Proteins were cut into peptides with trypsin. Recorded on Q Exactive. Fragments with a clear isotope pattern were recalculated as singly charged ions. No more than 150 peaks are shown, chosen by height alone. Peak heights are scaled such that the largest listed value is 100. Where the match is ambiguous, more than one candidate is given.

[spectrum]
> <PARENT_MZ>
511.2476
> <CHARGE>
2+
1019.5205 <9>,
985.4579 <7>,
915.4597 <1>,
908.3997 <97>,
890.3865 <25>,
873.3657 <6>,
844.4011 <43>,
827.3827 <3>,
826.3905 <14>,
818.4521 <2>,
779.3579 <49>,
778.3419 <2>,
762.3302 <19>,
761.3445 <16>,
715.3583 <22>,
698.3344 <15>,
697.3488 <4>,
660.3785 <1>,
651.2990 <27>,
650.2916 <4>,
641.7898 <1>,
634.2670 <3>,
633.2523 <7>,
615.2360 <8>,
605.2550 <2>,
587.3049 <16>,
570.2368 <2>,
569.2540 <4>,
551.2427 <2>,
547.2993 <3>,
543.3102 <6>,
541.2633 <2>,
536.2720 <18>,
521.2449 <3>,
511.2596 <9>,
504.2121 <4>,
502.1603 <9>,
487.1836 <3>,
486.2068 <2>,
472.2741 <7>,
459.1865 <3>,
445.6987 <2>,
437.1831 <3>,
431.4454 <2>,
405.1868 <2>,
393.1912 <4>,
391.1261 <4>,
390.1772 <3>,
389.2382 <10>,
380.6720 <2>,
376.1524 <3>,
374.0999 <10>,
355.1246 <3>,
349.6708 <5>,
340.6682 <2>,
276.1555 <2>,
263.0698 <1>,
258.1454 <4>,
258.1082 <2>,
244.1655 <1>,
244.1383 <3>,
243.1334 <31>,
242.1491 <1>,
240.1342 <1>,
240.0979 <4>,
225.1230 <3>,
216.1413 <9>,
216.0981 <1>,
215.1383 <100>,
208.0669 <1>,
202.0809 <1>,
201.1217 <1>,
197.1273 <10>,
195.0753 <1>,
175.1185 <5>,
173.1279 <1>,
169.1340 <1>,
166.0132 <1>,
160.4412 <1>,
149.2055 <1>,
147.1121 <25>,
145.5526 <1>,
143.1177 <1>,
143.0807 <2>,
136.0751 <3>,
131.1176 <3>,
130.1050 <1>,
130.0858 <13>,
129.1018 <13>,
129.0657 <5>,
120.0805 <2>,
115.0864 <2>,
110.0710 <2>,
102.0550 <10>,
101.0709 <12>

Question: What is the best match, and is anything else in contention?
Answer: IEQDM[Oxidation]LEK (high)

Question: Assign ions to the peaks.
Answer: 215.1383 a2; 908.3997 y7; 779.3579 y6; 844.4011 y7-CH4SO; 243.1334 b2; 651.2990 y5; 147.1121 y1; 890.3865 y7-H2O; 715.3583 y6-CH4SO; 762.3302 y6-NH3; 536.2720 y4; 587.3049 y5-CH4SO; 761.3445 y6-H2O; 129.1018 y1-H2O; 130.0858 y1-NH3; 101.0709 immonium Q; 389.2382 y3; 102.0550 immonium E; 216.1413 a2 M+1; 615.2360 b5-H2O; 472.2741 y4-CH4SO; 633.2523 b5; 240.0979 EQ-H2O internal; 569.2540 b5-CH4SO; 391.1261 QDM[Oxidation] internal; 258.1454 y2-H2O; 504.2121 QDM[Oxidation]L internal; 225.1230 b2-H2O; 634.2670 y5-NH3; 244.1383 b2 M+1; 376.1524 DM[Oxidation]L internal; 605.2550 a5; 445.6987 y7-H2O^2+; 276.1555 y2; 258.1082 EQ internal; 263.0698 DM[Oxidation] internal; 130.1050 y1-H2O M+1

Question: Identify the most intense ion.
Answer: The peak at m/z 215.1383 is assigned to a2, which represents the first 2 residues (IE), charge 1+, minus CO.